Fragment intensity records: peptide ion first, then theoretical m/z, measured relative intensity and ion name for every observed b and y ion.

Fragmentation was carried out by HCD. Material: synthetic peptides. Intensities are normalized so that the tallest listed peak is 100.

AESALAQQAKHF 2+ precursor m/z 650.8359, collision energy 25
> pico 166.086 intens. 21.0 <y1>
> pico 201.087 intens. 34.6 <b2>
> pico 288.119 intens. 19.8 <b3>
> pico 303.145 intens. 43.3 <y2>
> pico 359.156 intens. 29.0 <b4>
> pico 471.761 intens. 9.7 <y8++>
> pico 472.240 intens. 18.5 <b5>
> pico 502.277 intens. 13.1 <y4>
> pico 507.280 intens. 17.6 <y9++>
> pico 550.796 intens. 93.6 <y10++>
> pico 568.296 intens. 39.3 <b11++>
> pico 615.317 intens. 26.7 <y11++>
> pico 630.336 intens. 21.5 <y5>
> pico 758.394 intens. 37.4 <y6>
> pico 829.432 intens. 100.0 <y7>
> pico 942.516 intens. 42.6 <y8>
> pico 998.527 intens. 12.1 <b10>
> pico 1100.585 intens. 30.3 <y10>

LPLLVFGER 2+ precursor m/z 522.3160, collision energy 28
> pico 175.119 intens. 2.2 <y1>
> pico 211.144 intens. 25.1 <b2>
> pico 304.162 intens. 0.9 <y2>
> pico 304.164 intens. 0.9 <y5++>
> pico 324.228 intens. 20.8 <b3>
> pico 361.183 intens. 6.5 <y3>
> pico 417.248 intens. 1.5 <y7++>
> pico 437.312 intens. 9.4 <b4>
> pico 465.774 intens. 100.0 <y8++>
> pico 508.251 intens. 24.0 <y4>
> pico 536.381 intens. 5.8 <b5>
> pico 607.320 intens. 35.6 <y5>
> pico 683.449 intens. 1.1 <b6>
> pico 720.404 intens. 30.3 <y6>
> pico 833.488 intens. 30.7 <y7>
> pico 930.541 intens. 10.4 <y8>

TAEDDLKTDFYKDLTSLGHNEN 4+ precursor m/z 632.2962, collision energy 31
> pico 133.061 intens. 14.8 <y1>
> pico 173.092 intens. 100.0 <b2>
> pico 262.103 intens. 3.5 <y2>
> pico 302.135 intens. 8.1 <b3>
> pico 342.159 intens. 1.9 <y6++>
> pico 376.146 intens. 9.1 <y3>
> pico 385.675 intens. 1.9 <y7++>
> pico 417.162 intens. 3.3 <b4>
> pico 436.199 intens. 1.4 <y8++>
> pico 513.205 intens. 9.0 <y4>
> pico 514.903 intens. 0.9 <b13+++>
> pico 532.189 intens. 8.3 <b5>
> pico 552.598 intens. 1.1 <b14+++>
> pico 570.227 intens. 29.9 <y5>
> pico 586.281 intens. 1.0 <b15+++>
> pico 614.302 intens. 6.8 <y11++>
> pico 615.291 intens. 1.9 <b16+++>
> pico 645.273 intens. 2.8 <b6>
> pico 665.665 intens. 6.6 <y17+++>
> pico 683.311 intens. 12.3 <y6>
> pico 695.833 intens. 2.8 <y12++>
> pico 704.008 intens. 5.4 <y18+++>
> pico 714.338 intens. 1.7 <b12++>
> pico 717.680 intens. 1.0 <b19+++>
> pico 742.350 intens. 25.3 <y19+++>
> pico 755.694 intens. 4.2 <b20+++>
> pico 769.368 intens. 7.4 <y13++>
> pico 770.343 intens. 31.3 <y7>
> pico 771.852 intens. 5.1 <b13++>
> pico 773.368 intens. 6.4 <b7>
> pico 785.364 intens. 53.0 <y20+++>
> pico 798.708 intens. 3.4 <b21+++>
> pico 809.043 intens. 24.9 <y21+++>
> pico 826.881 intens. 4.0 <y14++>
> pico 828.394 intens. 3.0 <b14++>
> pico 871.390 intens. 19.4 <y8>
> pico 874.415 intens. 1.4 <b8>
> pico 877.405 intens. 13.6 <y15++>
> pico 878.917 intens. 2.3 <b15++>
> pico 922.433 intens. 1.8 <b16++>
> pico 941.453 intens. 4.8 <y16++>
> pico 984.474 intens. 6.2 <y9>
> pico 997.995 intens. 2.0 <y17++>
> pico 1055.508 intens. 1.3 <y18++>
> pico 1099.501 intens. 11.1 <y10>
> pico 1113.021 intens. 2.2 <y19++>
> pico 1136.511 intens. 1.2 <b10>
> pico 1227.596 intens. 1.6 <y11>
> pico 1299.574 intens. 1.3 <b11>

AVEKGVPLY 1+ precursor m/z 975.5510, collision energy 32
> pico 171.113 intens. 25.5 <b2>
> pico 182.081 intens. 1.0 <y1>
> pico 295.165 intens. 8.3 <y2>
> pico 300.155 intens. 16.5 <b3>
> pico 392.218 intens. 30.4 <y3>
> pico 428.250 intens. 24.3 <b4>
> pico 485.272 intens. 100.0 <b5>
> pico 491.286 intens. 4.2 <y4>
> pico 584.340 intens. 80.3 <b6>
> pico 676.403 intens. 8.7 <y6>
> pico 681.393 intens. 4.0 <b7>
> pico 794.477 intens. 4.2 <b8>
> pico 805.445 intens. 2.0 <y7>